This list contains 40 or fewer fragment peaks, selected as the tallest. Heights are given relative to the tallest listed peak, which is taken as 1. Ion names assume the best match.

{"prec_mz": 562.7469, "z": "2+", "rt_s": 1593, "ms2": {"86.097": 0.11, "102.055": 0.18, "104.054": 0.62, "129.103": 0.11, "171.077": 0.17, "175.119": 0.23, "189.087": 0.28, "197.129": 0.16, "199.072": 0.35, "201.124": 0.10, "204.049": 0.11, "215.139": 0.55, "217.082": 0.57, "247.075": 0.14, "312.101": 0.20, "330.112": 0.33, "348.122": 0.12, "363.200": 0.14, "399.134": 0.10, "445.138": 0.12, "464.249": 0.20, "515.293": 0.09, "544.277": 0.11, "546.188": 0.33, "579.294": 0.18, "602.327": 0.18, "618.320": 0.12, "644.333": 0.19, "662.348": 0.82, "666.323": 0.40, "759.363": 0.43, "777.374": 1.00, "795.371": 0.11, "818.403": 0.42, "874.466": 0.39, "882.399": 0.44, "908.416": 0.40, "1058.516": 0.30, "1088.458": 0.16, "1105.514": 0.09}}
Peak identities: 175.119 (y1), 363.200 (y3), 464.249 (y4), 662.348 (y6), 777.374 (y7), 908.416 (y8), 217.082 (b2), 348.122 (b3), 544.277 (y5-NH3), 644.333 (y6-H2O), 759.363 (y7-H2O), 199.072 (b2-H2O), 330.112 (b3-H2O), 445.138 (b4-H2O), 546.188 (b5-H2O), 102.055 (a1), 189.087 (a2), 247.075 (internal-MD), 104.054 (immonium M)
Best candidate: ESMDTPTSTR
P(correct): 0.99
Formula: C43H73N13O20S
Calculated mass: 1123.4816 Da
Mass error: -2.0 ppm
Backbone bonds with an ion: 6 of 9
Protein: Proliferation marker protein Ki-67 (MKI67, P46013)
Position in protein: 2109-2118
Protein's organism: Homo sapiens

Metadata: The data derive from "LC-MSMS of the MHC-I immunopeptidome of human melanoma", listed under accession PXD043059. In terms of species, the sample is from Homo sapiens. The sample: extract: MHC class I immunoprecipitated peptides. The peptides went into the measurement without being digested by a protease. Measured on orbitrap.